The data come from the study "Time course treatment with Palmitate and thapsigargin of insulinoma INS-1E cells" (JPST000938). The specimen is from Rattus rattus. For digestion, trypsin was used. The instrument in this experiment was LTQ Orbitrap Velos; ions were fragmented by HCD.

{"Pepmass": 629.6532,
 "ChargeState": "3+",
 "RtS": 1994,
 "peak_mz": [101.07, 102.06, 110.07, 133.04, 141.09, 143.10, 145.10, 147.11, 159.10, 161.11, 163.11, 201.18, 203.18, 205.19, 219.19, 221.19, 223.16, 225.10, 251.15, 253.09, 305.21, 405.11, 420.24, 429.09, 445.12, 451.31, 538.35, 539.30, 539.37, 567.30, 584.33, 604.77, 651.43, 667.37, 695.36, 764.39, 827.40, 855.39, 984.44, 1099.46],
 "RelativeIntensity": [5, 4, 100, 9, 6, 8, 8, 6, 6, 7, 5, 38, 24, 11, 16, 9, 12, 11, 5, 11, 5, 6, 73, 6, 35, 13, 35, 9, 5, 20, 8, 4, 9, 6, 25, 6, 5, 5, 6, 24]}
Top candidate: [+304.2054]-DFQC[+57.0215]EDHISK[+304.2054] 99%
Chemical formula: C67[13C]14H127N21[15N]2O26S
Monoisotopic mass: 1885.9454 Da
Precursor mass error: -4.0 ppm
Explained intensity: 64%
Neutral mass: 1885.938 Da
Peak identities: 451.31 [y1] | 538.35 [y2] | 651.43 [y3] | 420.24 [b1] | 567.30 [b2] | 695.36 [b3] | 855.39 [b4] | 984.44 [b5] | 1099.46 [b6] | 667.37 [a3] | 827.40 [a4] | 223.16 [int. HI-28] | 225.10 [int. DH-28] | 251.15 [int. HI] | 253.09 [int. DH] | 405.11 [int. C[+57.0215]ED] | 101.07 [immonium Q] | 102.06 [immonium E] | 110.07 [immonium H] | 133.04 [immonium C(cam)] | 305.21 [tag ion]